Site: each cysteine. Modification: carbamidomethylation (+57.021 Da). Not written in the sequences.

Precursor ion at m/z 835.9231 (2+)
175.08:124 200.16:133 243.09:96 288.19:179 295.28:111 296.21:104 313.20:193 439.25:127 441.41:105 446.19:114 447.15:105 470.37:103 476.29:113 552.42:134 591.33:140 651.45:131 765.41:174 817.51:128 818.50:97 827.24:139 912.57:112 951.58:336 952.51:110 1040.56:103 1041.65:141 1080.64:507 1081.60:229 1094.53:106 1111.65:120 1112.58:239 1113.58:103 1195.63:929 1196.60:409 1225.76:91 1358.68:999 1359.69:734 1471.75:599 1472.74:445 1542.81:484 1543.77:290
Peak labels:
175.08 y1
200.16 b2
295.28 b3-H2O
313.20 b3
439.25 y3
476.29 b4
552.42 y4
591.33 b5
651.45 y5
765.41 y6
817.51 b7-H2O
827.24 precursor-H2O^2+
951.58 y8
952.51 y8 M+1
1080.64 y9
1081.60 y9 M+1
1195.63 y10
1196.60 y10 M+1
1358.68 y11
1359.69 y11 M+1
1471.75 y12
1472.74 y12 M+1
1542.81 y13
1543.77 y13 M+1
Candidate peptides:
1. KALYDEDANVLTYR (99%)
Modified residues: none; Bond coverage: 11 of 13; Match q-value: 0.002; Peptide ends: one end was not made by the enzyme

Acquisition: Conditions of this sample: organism: enrichment culture (Acetobacterium wieringae and Comamonas sp.); material: cells; medium: H2/bicarbonate minimal medium; treatment: isoprene; time: 10 days. The digest was prepared with trypsin. The instrument was Orbitrap Fusion Lumos, and the fragmentation method was HCD. Low-resolution MS/MS; allow 0.5 m/z on fragment masses.